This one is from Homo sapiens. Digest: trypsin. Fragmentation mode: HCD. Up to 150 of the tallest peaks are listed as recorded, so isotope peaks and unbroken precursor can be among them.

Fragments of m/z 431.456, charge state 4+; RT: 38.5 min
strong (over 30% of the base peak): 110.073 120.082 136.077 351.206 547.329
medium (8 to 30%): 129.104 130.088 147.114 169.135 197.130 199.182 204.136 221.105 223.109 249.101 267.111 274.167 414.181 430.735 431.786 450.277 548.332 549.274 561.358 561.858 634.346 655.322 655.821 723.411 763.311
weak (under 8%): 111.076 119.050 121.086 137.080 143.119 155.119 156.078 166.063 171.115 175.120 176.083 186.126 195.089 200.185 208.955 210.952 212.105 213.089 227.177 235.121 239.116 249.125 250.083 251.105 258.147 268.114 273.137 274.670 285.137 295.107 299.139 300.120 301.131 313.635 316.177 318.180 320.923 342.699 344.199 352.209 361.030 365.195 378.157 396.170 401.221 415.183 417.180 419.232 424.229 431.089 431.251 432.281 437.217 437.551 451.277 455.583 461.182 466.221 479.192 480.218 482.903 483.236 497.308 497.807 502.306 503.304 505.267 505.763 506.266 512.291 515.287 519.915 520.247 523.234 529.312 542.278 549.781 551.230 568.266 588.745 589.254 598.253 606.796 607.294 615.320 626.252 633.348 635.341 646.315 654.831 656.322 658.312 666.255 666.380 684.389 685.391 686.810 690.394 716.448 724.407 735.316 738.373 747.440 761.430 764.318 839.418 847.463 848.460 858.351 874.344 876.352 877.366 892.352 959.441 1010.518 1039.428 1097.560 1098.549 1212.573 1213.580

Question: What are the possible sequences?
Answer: {"FEHPN(+0.98)SYYHPVFGK": "confident"}

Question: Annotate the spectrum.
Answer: 147.114 (y(1)); 204.136 (y(2)); 351.206 (y(3)); 450.277 (y(4)); 547.329 (y(5)); 274.167 (y(5)²⁺); 684.389 (y(6)); 342.699 (y(6)²⁺); 847.463 (y(7)); 424.229 (y(7)²⁺); 1010.518 (y(8)); 1097.560 (y(9)); 549.274 (y(9)²⁺); 1212.573 (y(10)); 606.796 (y(10)²⁺); 655.322 (y(11)²⁺); 437.217 (y(11)³⁺); 482.903 (y(12)³⁺); 414.181 (b(3)); 313.635 (b(5)²⁺); 876.352 (b(7)); 1039.428 (b(8)); 588.745 (b(9)²⁺); 686.810 (b(11)²⁺); 129.104 (y(1)-H2O); 130.088 (y(1)-NH3); 186.126 (y(2)-H2O); 646.315 (y(11)-H2O²⁺); 396.170 (b(3)-H2O); 858.351 (b(7)-H2O); 249.125 (a(2)); 169.135 (internal PV-CO); 197.130 (internal PV); 213.089 (internal PN(+0.98)); 223.109 (internal SY-CO); 235.121 (internal HP); 239.116 (internal EH-CO); 249.101 (internal EH-H2O); 251.105 (internal SY); 267.111 (internal EH); 273.137 (internal YH-CO); 300.120 (internal PN(+0.98)S); 301.131 (internal YH); 344.199 (internal PVF); 401.221 (internal PVFG); 479.192 (internal EHPN(+0.98)); 551.230 (internal SYYH); 626.252 (internal PN(+0.98)SYY); 763.311 (internal PN(+0.98)SYYH); 110.073 (H immonium); 120.082 (F immonium); 136.077 (Y immonium); 111.076 (H immonium iso1); 121.086 (F immonium iso1); 137.080 (Y immonium iso1); 268.114 (internal EH iso1); 274.670 (y(5)²⁺ iso1); 352.209 (y(3) iso1); 415.183 (b(3) iso1); 437.551 (y(11)³⁺ iso1); 451.277 (y(4) iso1); 483.236 (y(12)³⁺ iso1); 548.332 (y(5) iso1); 607.294 (y(10)²⁺ iso1); 655.821 (y(11)²⁺ iso1); 656.322 (y(11)²⁺ iso2); 685.391 (y(6) iso1); 764.318 (internal PN(+0.98)SYYH iso1); 848.460 (y(7) iso1); 1213.580 (y(10) iso1)

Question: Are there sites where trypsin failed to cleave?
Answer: None were missed.